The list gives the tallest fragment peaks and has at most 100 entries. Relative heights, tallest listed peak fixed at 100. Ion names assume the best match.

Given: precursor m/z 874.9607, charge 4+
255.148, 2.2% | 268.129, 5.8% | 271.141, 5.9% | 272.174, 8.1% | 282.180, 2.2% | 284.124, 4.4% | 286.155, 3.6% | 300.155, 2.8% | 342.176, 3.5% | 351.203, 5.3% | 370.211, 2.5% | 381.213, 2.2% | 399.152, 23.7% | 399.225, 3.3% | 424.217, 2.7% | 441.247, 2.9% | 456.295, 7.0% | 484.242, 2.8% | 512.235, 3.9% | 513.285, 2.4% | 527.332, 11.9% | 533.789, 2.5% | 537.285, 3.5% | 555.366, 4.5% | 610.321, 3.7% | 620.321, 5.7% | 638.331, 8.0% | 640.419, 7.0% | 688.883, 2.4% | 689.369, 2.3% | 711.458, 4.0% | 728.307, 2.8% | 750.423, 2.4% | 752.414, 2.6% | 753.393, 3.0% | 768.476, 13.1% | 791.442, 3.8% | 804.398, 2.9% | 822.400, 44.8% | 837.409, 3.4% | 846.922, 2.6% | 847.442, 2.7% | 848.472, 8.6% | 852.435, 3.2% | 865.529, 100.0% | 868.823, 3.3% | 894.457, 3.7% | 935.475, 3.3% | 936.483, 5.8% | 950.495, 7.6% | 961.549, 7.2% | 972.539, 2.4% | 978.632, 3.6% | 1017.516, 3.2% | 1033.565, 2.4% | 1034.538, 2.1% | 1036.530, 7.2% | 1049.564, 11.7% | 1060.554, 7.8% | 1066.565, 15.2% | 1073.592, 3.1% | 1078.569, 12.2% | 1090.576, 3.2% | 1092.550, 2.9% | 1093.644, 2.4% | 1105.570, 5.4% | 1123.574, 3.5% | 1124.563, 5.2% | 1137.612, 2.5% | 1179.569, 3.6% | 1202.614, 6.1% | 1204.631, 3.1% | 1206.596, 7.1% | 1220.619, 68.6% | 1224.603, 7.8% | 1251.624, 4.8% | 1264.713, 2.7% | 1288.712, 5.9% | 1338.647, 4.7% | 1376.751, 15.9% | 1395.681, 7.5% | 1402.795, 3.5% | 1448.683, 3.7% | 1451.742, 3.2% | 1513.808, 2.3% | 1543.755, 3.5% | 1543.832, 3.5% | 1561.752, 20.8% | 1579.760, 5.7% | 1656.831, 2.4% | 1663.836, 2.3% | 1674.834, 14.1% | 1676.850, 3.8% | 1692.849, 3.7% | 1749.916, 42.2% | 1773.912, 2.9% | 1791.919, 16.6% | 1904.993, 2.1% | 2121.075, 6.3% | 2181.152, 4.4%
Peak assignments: y2+ +PR = 272.17, y4+ +AL = 456.30, y5+ +A = 527.33, y6+ +L = 640.42, y7+ +A = 711.46, y8+ +G = 768.48, y9+ +P = 865.53, y11+ +DL = 1093.64, y14+ +PDA = 1376.75, y14++ = 688.88, y15++ +E = 753.39, y32+++ = 1066.57, y33++ +E = 1663.84, b3+ +IGE = 300.16, b8+ = 837.41, b9+ +I = 950.50, b10+ +V = 1049.56, b12+ +SD = 1251.62, b13+ +S = 1338.65, b14+ +G = 1395.68, b16+ +PS = 1579.76, b17+ +L = 1692.85, b17++ = 846.92, b18+ +V = 1791.92, b19+ +L = 1904.99, b21+ +SE = 2121.08, b24++ +PDA = 1202.61, y2-NH3+ = 255.15, b16-H2O+ = 1561.75, b17-H2O+ = 1674.83, b18-H2O+ = 1773.91, internal ALP = 282.18, internal PDA = 284.12, internal PDAD = 399.15, internal PDADL = 512.24
Call: IGESELAHIVSDSGPSLVLSEPDADLPGALAALPR (prob. 99%)
Modified residues: none | Theoretical neutral mass: 3495.8097 Da | Mass error: +1.1 ppm | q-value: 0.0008 | Source protein: Long-chain-fatty-acid--CoA ligase (lcfB7, A0ABY3ZCG6) | Position in protein: 77-111 | Stretches of unproven order: I1-G2, S4-H8, S11-D12, P15-S16, P22-A24, D25-L26, A32-L33, P34-R35

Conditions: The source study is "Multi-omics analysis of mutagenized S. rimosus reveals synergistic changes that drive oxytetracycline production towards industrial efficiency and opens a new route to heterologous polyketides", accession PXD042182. The sample originates from Streptomyces rimosus subsp. rimosus. Sample details: material: cells. Protease: trypsin. The instrument used was Q Exactive HF. These are deconvoluted peaks, so an ion of higher charge, the precursor included, can appear at its 1+ m/z.